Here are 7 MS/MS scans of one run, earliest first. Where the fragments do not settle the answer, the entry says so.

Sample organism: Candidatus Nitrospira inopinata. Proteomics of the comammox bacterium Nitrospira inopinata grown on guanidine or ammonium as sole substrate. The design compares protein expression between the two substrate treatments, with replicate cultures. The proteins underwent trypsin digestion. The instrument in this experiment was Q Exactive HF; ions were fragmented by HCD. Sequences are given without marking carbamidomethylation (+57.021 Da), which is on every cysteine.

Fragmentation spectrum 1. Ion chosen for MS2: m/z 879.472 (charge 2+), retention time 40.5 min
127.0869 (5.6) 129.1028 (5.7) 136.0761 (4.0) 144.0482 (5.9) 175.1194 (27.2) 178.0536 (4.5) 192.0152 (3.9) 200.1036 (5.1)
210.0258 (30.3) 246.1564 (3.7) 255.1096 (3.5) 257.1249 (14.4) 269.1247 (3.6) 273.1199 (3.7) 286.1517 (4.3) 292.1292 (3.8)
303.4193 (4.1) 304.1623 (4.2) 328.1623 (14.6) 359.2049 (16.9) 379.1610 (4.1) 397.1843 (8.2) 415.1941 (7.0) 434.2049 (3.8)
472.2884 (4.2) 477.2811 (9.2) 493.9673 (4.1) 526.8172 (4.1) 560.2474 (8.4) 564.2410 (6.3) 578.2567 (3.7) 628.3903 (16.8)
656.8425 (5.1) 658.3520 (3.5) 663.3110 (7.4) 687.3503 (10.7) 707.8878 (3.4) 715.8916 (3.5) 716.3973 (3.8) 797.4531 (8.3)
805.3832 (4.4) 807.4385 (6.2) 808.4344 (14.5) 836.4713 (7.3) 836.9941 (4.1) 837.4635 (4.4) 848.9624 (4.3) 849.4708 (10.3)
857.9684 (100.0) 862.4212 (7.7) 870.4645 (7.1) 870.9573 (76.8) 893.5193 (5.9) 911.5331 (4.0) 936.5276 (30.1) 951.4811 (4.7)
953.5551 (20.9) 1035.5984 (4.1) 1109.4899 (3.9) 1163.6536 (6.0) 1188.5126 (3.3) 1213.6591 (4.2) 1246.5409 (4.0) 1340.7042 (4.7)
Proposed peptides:
* (+43.01)-VGGASYQVPVEIRPSR (0.90)
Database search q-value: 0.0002
Protein's organism: Candidatus Nitrospira
Order not shown by the fragments: P9-E11, I12-R13, P14-S15
Ion assignments: 870.96: parent-NH3²⁺, 936.53: y8-NH3, 175.12: y1, 953.56: y8, 359.20: y3, 628.39: y5, 328.16: b4, 808.43: y15²⁺, 257.12: b3, 477.28: y8²⁺, 560.25: b6-H2O, 397.18: b5-H2O, 870.46: parent-H2O²⁺, 415.19: b5, 1163.65: y10-NH3, 200.10: b2, 805.38: b8, 379.16: int(SYQ), 526.82: y9²⁺, 1035.60: y9-NH3, 136.08: imm Y, 716.40: y12²⁺ 13C, 292.13: int(YQ), 273.12: int(GGAS), 578.26: b6, 715.89: y12²⁺

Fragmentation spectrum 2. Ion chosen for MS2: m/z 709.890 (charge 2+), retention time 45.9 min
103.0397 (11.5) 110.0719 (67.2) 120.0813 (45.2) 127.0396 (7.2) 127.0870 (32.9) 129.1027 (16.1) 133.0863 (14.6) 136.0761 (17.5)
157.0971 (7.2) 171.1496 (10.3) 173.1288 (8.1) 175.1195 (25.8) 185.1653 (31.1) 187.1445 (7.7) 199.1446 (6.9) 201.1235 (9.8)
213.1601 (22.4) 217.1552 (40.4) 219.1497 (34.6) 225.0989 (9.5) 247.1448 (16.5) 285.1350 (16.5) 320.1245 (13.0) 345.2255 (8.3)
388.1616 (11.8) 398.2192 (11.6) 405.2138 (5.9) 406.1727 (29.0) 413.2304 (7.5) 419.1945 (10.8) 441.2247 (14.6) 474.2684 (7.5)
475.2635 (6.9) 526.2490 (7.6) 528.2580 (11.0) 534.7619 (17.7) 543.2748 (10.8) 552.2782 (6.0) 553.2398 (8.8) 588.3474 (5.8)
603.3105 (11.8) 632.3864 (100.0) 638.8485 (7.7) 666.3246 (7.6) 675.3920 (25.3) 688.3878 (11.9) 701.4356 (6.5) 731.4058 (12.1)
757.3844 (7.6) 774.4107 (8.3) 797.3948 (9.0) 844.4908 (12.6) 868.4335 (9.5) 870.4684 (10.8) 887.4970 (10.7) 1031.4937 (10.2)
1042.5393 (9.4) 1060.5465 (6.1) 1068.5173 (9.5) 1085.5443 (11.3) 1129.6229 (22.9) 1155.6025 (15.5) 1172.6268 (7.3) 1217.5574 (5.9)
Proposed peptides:
* VFGDIIK(+43.01)EEGLR (0.90)
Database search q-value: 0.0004
Protein's organism: Candidatus Nitrospira
Order not shown by the fragments: V1-F2, G3-D4, G10-L11
Ion assignments: 120.08: imm F, 219.15: a2, 175.12: y1, 247.14: b2, 1155.60: y10-NH3, 320.12: int(FGD), 603.31: y5, 870.47: y7-NH3, 419.19: b4, 543.27: int(IK(+43.01)EE), 887.50: y7, 345.23: y3, 774.41: y6, 757.38: y6-NH3, 474.27: y4, 1172.63: y10

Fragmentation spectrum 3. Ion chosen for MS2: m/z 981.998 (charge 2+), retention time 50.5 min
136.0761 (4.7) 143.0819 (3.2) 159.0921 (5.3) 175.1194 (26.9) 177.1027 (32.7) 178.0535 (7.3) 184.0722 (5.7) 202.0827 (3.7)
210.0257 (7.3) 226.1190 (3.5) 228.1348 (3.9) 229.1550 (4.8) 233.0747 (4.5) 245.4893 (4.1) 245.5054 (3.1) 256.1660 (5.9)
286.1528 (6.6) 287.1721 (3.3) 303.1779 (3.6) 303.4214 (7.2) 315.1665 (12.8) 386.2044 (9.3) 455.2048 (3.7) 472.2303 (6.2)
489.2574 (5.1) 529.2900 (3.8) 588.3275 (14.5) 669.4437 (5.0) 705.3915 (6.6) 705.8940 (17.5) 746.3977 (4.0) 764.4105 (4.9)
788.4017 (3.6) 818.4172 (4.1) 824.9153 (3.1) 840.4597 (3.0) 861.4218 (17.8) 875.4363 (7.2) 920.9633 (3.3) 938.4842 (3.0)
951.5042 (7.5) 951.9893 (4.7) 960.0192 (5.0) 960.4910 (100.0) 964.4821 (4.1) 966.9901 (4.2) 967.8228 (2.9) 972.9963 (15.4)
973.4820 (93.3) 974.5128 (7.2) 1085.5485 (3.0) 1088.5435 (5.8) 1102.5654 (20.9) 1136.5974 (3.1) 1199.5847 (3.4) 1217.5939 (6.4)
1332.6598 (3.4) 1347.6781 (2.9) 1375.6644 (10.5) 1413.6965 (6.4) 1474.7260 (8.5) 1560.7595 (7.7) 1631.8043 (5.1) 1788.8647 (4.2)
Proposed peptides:
* (+43.01)-SALAFGRDQVSAEVWQR (0.90)
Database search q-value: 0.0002
Protein's organism: Candidatus Nitrospira
Order not shown by the fragments: S1-A2, F5-R7, A12-E13
Ion assignments: 973.48: parent-NH3²⁺, 175.12: y1, 1102.57: y9, 861.42: b8, 973.00: parent-H2O²⁺, 588.33: y4, 315.17: b3, 1375.66: b13, 386.20: b4, 1474.73: b14, 1560.76: y13-NH3, 875.44: y7, 974.51: y8, 286.15: y2-NH3, 1413.70: y12-NH3, 1217.59: y10, 472.23: y3-NH3, 256.17: int(ALA), 1088.54: b10, 184.07: b2-H2O, 159.09: imm W, 489.26: y3, 1631.80: y14-NH3, 1788.86: b16, 746.40: b7, 228.13: int(QV), 202.08: b2, 788.40: y6, 303.18: y2, 1199.58: y10-H2O, 287.17: a3, 824.92: y14²⁺, 1085.55: y9-NH3

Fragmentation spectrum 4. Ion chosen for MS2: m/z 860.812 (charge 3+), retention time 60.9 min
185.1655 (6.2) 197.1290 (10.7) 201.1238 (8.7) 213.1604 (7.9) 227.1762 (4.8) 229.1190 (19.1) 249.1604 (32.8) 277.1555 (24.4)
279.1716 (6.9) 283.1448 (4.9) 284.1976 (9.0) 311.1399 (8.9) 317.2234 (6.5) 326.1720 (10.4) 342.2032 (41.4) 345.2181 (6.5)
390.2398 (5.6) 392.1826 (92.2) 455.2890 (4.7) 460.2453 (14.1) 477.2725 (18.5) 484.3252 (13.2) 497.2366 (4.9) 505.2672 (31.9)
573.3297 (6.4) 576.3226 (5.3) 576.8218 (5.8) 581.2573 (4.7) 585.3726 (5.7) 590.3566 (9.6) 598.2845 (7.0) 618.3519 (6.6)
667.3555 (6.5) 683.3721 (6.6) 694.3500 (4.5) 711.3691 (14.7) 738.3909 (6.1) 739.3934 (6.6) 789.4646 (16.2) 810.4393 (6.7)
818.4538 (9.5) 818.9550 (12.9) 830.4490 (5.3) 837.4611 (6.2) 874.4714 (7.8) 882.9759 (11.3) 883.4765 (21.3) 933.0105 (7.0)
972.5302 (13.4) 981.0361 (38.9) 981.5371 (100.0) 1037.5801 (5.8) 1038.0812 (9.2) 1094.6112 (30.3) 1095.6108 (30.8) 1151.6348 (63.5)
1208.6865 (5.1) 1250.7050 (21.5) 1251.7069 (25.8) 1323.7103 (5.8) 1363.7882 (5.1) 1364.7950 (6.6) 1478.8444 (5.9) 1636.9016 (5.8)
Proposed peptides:
* YLDLLPVEGTNLVGPHAGFTPLVR as its M+2 isotope (0.99)
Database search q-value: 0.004
Protein's organism: Candidatus Nitrospira
Order not shown by the fragments: Y1-L2, P6-V7, G9-N11, P15-A17, G18-F19, P21-R24
Ion assignments: 981.54: y19²⁺ 13C, 392.18: b3, 1151.63: y11, 342.20: int(LDL), 981.04: y19²⁺, 249.16: a2, 505.27: b4, 1095.61: y10 13C, 1094.61: y10, 1251.71: y12 13C, 277.16: b2, 1250.71: y12, 883.48: y17²⁺ 13C, 229.12: int(LD), 477.27: a4, 789.46: y7, 972.53: y19-NH3²⁺, 484.33: y4, 818.96: y16²⁺ 13C, 882.98: y17²⁺, 197.13: int(PV), 326.17: int(PVE), 590.36: a5, 818.45: y16²⁺, 1038.08: y20²⁺ 13C, 201.12: int(LD-CO), 213.16: int(LV), 598.28: int(PVEGTN), 618.35: b5, 1364.80: y13 13C, 185.17: int(LV-CO), 1037.58: y20²⁺, 576.82: y11²⁺ 13C, 585.37: y5, 576.32: y11²⁺, 1363.79: y13, 227.18: int(LL), 455.29: int(LDLL)

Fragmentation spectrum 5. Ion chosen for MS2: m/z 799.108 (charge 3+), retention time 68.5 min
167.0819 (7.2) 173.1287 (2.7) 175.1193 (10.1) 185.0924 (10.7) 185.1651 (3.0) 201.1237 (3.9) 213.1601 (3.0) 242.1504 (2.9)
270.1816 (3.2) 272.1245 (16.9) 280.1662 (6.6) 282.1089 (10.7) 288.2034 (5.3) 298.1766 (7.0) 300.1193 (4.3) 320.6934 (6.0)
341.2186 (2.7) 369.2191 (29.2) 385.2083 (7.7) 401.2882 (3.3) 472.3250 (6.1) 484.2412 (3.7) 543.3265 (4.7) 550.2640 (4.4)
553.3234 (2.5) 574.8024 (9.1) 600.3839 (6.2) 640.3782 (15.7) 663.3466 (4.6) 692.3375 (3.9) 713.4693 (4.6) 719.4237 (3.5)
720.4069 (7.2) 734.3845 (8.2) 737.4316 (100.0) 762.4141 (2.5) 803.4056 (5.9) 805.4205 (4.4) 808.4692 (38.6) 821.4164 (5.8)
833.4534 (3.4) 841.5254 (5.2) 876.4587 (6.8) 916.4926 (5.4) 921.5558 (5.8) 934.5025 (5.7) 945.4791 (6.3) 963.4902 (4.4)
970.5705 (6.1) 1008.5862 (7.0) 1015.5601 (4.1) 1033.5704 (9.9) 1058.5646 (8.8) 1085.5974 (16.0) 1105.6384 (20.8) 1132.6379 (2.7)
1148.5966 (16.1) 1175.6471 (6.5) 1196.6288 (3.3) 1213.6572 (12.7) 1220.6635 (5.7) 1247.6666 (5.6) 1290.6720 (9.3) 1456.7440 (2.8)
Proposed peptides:
* (+43.01)-VPSVHELASLVDPSIAPPGPTLR (0.80)
* other (0.20)
Ion assignments: 737.43: y7, 808.47: y8, 369.22: y7²⁺, 1105.64: y11, 640.38: y6, 185.09: int(PS), 282.11: int(DPS-H2O), 175.12: y1, 1290.67: b12, 1058.56: b10-H2O, 167.08: int(PS-H2O), 720.41: y7-NH3, 298.18: int(PSI), 1008.59: y10, 876.46: b8, 280.17: int(PSI-H2O), 1175.65: b11, 945.48: b9-H2O, 320.69: y6²⁺, 921.56: y9, 1220.66: y12, 288.20: y2, 543.33: y5, 663.35: int(PSVHEL), 963.49: b9, 805.42: b7, 550.26: int(PSVHE), 300.12: int(DPS), 201.12: int(SL), 692.34: b6, 719.42: y7-H2O, 185.17: int(LV-CO), 213.16: int(LV), 1456.74: b14-H2O, 173.13: int(SL-CO), 553.32: y11²⁺

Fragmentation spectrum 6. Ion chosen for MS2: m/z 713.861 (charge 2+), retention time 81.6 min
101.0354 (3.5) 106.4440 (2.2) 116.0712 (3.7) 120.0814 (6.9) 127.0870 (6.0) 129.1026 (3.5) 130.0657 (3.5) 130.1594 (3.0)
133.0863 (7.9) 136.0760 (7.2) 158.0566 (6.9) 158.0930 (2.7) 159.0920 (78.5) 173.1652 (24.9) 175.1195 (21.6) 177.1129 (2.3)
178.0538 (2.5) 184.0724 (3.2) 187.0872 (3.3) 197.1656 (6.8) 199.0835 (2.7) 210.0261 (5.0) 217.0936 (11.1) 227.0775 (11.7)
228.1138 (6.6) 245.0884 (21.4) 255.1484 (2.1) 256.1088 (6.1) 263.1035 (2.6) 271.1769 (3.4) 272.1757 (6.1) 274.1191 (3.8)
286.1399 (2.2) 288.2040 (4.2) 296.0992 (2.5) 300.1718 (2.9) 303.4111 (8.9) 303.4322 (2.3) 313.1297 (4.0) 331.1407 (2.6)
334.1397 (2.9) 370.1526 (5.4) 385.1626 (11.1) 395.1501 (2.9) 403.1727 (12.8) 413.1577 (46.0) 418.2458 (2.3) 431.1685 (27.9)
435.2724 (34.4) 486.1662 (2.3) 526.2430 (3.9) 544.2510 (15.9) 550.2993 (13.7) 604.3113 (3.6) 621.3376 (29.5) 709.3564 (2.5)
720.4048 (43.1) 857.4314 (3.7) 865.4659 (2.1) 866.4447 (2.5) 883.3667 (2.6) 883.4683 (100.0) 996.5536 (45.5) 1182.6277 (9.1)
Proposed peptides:
* (+43.01)-GGSWLYVADFLR (0.90)
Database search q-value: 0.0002
Protein's organism: Candidatus Nitrospira
Order not shown by the fragments: none
Ion assignments: 883.47: y7, 159.09: imm W, 413.16: b4-H2O, 996.55: y8, 720.40: y6, 435.27: y3, 621.34: y5, 431.17: b4, 175.12: y1, 245.09: b3, 544.25: b5, 550.30: y4, 403.17: a4, 227.08: b3-H2O, 217.09: a3, 1182.63: y9, 136.08: imm Y, 120.08: imm F, 158.06: b2, 272.18: int(WL-CO), 256.11: int(SW-H2O), 288.20: y2, 313.13: int(GSW-H2O), 526.24: b5-H2O, 274.12: int(SW), 604.31: y5-NH3, 101.04: b1, 271.18: y2-NH3, 334.14: int(ADF), 300.17: int(WL), 158.09: y1-NH3, 263.10: int(DF), 331.14: int(GSW), 866.44: y7-NH3, 418.25: y3-NH3, 286.14: int(VAD), 865.47: y7-H2O

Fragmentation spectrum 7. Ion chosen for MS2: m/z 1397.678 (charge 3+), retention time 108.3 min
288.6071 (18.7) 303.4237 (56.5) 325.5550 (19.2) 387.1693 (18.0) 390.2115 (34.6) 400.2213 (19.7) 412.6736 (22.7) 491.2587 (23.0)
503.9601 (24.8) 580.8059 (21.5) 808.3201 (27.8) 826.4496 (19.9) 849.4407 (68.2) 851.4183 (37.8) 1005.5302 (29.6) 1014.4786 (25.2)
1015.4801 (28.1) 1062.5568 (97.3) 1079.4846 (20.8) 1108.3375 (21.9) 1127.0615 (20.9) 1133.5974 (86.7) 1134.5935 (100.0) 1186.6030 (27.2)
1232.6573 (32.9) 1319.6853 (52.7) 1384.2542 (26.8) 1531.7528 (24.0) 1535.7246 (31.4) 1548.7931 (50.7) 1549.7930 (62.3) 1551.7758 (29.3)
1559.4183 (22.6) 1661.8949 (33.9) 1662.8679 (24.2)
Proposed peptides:
* GNLTHWAAYSITGYQMDFDN(+0.98)QIITQSVAGGVGSTLTSAGR as its M+2 isotope (0.55)
* GNLTHWAAYSITGYQ(+0.98)MDFDNQIITQSVAGGVGSTLTSAGR as its M+2 isotope (0.10)
* GNLTHWAAYSITGYQMDFDNQ(+0.98)IITQSVAGGVGSTLTSAGR as its M+2 isotope (0.10)
* GNLTHWAAYSITGYQMDFDNQIITQ(+0.98)SVAGGVGSTLTSAGR as its M+2 isotope (0.10)
* other (0.15)
Protein's organism: Candidatus Nitrospira
Ion assignments, assuming the first: 1134.59: y13 13C, 1062.56: y12, 1133.60: y13, 849.44: y9, 1549.79: y17 13C, 1319.69: y15, 1548.79: y17, 851.42: b8, 390.21: y4, 1661.89: y18, 1232.66: y14, 1535.72: b14, 1005.53: y11, 1015.48: b9 13C, 1014.48: b9, 1531.75: y17-NH3, 491.26: y5